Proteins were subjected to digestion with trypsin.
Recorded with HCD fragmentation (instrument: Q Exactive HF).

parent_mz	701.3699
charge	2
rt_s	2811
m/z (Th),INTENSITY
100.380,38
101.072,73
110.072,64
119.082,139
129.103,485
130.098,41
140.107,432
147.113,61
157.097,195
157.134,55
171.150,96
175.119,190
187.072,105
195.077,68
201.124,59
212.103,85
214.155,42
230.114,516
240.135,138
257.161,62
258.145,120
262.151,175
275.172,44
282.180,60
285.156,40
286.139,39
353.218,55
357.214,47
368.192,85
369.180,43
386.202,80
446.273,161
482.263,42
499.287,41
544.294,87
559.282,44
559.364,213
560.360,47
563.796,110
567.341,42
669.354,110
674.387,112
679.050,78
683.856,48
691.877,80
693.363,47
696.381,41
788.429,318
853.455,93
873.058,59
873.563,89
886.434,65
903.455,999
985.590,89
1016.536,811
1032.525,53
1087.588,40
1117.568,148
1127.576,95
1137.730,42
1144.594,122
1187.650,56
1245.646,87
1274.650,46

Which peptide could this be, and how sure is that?
GVTQIDNDLK(+56.03)SR
Match confidence: probable, 90%

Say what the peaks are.
y7: 903.455
y8: 1016.536
internal TQ: 230.114
a2: 129.103
y6: 788.429
y4: 559.364
b2: 157.097
y1: 175.119
y2: 262.151
y3: 446.273
b3-H2O: 240.135
y9: 1144.594
b3: 258.145
y5: 674.387
y9-H2O++: 563.796
y9-NH3: 1127.576
y10: 1245.646
internal TQ-H2O: 212.103
b4-H2O: 368.192
b4: 386.202
imm(Q): 101.072
y7-NH3: 886.434
internal VT: 201.124
b4-NH3: 369.180
b5-NH3: 482.263
b5: 499.287

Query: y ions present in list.
y1, y2, y3, y4, y5, y6, y7, y8, y9 and y10.

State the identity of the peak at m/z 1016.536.
m/z 1016.536 is identified as y8, representing the last 8 residues (IDNDLKSR), charge 1+.

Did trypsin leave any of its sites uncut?
None present.